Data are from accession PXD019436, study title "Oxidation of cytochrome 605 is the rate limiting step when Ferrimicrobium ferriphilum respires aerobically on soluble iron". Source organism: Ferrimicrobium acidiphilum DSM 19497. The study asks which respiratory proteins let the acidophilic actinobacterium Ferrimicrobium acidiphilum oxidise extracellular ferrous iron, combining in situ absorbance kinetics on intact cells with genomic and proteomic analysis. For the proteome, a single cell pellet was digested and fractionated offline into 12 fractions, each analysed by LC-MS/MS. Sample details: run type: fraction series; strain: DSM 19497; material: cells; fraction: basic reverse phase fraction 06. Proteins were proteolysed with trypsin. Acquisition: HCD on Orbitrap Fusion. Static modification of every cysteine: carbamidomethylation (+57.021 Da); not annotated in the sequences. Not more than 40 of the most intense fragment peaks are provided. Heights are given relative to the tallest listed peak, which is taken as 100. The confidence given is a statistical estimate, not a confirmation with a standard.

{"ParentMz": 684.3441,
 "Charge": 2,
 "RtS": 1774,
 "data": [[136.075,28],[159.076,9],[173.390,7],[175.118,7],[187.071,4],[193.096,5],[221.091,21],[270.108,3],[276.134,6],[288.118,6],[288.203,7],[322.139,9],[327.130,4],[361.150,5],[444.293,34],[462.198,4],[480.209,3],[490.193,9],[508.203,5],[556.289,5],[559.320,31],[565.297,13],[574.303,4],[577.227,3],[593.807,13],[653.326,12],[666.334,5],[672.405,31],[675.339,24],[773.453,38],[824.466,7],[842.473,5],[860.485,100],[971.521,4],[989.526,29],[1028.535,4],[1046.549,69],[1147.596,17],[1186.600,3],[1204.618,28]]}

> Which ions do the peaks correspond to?
175.118: y1+ +R
288.203: y2+ +I
444.293: y4+ +GV
559.320: y5+ +D
672.405: y6+ +L
773.453: y7+ +T
860.485: y8+ +S
989.526: y9+ +Q(+0.98)
1046.549: y10+ +G
1147.596: y11+ +T
574.303: y11++
1204.618: y12+ +G
221.091: b2+ +YG
322.139: b3+ +T
508.203: b5+ +GQ(+0.98)
842.473: y8-H2O+
971.521: y9-H2O+
1028.535: y10-H2O+
565.297: y11-H2O++
1186.600: y12-H2O+
593.807: y12-H2O++
361.150: b4-H2O+
490.193: b5-H2O+
577.227: b6-H2O+
193.096: a2+
480.209: a5+
675.339: p-H2O++
159.076: internal-GT
187.071: internal-GQ(+0.98)
270.108: internal-TGQ(+0.98)-H2O
288.118: internal-TGQ(+0.98)
136.075: immonium Y

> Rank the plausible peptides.
#1 YGTGQ(+0.98)STLDGVIR (firm)

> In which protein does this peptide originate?
Adenosylhomocysteinase (ahcY, A0A0D8FXT6), residues 187 to 199.

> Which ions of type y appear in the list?
y1, y2, y4, y5, y6, y7, y8, y9, y10, y11 and y12.

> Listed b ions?
b2, b3 and b5.

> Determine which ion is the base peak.
The ion observed at m/z 860.485 is y8+. It represents the last 8 residues (STLDGVIR), charge 1+.